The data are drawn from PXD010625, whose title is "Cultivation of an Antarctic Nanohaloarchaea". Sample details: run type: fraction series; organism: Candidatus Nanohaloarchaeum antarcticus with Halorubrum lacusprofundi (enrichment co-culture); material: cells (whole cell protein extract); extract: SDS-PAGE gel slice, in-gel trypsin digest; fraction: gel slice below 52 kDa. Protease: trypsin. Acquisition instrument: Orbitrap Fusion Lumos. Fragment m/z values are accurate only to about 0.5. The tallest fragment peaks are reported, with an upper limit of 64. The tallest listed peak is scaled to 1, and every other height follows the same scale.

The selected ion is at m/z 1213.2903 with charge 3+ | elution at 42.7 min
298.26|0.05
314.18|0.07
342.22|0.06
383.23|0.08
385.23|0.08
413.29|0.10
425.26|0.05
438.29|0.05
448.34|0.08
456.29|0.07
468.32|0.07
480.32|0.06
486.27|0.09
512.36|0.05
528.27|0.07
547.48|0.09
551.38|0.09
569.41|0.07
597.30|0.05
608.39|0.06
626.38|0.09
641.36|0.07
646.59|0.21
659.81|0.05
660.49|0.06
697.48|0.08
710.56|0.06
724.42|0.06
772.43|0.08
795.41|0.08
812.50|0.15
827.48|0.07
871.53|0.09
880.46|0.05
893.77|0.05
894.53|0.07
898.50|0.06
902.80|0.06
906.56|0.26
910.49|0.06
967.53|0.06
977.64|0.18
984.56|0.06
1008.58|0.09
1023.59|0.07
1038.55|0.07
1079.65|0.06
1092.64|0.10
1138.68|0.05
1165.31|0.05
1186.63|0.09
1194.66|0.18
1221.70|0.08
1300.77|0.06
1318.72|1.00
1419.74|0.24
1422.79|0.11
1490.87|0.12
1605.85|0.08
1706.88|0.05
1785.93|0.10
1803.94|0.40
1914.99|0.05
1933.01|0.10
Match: ALLASLGADPVADPMLAVEPTDATPEDAPYVVLTSK
Estimated probability: 0.99
Runners-up: none found
Formula: C162H261N37O55S | Monoisotopic mass: 3636.8484 Da | Precursor error: +0.2 ppm | Backbone bonds with an ion: 23 of 35 | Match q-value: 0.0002 | Precursor neutral mass: 3636.849 Da | Residues the ladder does not order: A1-L3, A4-S5, P10-V11, P14-M15, L16-V18, P29-V31, L33-K36
Fragment ions: b3 = 298.26 | b5-H2O = 438.29 | y4 = 448.34 | b5 = 456.29 | y5 = 547.48 | b6-H2O = 551.38 | b6 = 569.41 | b7-H2O = 608.39 | b7 = 626.38 | y6 or b14++ = 646.59 | y12++ = 659.81 | b8 = 697.48 | y13++ = 710.56 | b9 = 812.50 | y8 = 906.56 | y9 = 977.64 | b11 = 1008.58 | b12 = 1079.65 | y10 = 1092.64 | y22-H2O++ = 1165.31 | b13 = 1194.66 | y11 = 1221.70 | y12-H2O = 1300.77 | y12 = 1318.72 | y13 = 1419.74 | b15 = 1422.79 | y14 = 1490.87 | y15 = 1605.85 | y16 = 1706.88 | y17-H2O = 1785.93 | y17 = 1803.94 | y18-H2O = 1914.99 | y18 = 1933.01